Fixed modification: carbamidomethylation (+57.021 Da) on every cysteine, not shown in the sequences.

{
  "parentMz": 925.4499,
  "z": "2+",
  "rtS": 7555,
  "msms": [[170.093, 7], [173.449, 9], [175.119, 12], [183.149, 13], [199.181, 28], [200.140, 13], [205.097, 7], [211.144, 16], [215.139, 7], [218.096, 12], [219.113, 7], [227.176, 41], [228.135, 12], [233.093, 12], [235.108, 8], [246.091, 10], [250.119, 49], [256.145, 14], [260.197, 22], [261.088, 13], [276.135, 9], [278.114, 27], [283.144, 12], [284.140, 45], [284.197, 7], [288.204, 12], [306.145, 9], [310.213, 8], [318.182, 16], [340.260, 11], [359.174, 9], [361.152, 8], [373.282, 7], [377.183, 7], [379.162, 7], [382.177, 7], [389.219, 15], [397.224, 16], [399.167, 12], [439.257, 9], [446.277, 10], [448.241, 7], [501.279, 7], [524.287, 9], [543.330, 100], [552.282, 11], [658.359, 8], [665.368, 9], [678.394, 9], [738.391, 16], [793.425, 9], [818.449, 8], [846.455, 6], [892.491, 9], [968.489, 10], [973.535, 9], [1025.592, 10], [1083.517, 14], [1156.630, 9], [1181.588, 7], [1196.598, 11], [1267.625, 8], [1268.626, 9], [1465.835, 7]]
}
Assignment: NYTGFALDFYDPWIK
Reliability: 90%
Formula: C91H120N18O24
Error: +7.0 ppm
Taxon: Fusobacterium nucleatum
Order not shown by the fragments: N1-Y2, G4-A6, F9-Y10, I14-K15
Fragment matches:
250.119,a2
260.197,y2
261.088,b2-NH3
276.135,internal GFA
278.114,b2
306.145,internal TGF
361.152,b3-H2O
377.183,internal TGFA
379.162,b3
389.219,internal GFAL
397.224,internal PWI
399.167,internal DPW
446.277,y3
543.330,y4
658.359,y5
968.489,y7
1083.517,y8
1196.598,y9

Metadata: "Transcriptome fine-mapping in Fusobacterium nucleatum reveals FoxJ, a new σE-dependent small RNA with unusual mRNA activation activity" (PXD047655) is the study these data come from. Derived from Fusobacterium nucleatum subsp. nucleatum ATCC 23726. Recorded for this sample: strain: ATCC 23726; material: cells; genome: NZ_CP028109.1. Digestion enzyme: trypsin. For these measurements the instrument was Orbitrap Fusion and fragmentation was done by HCD.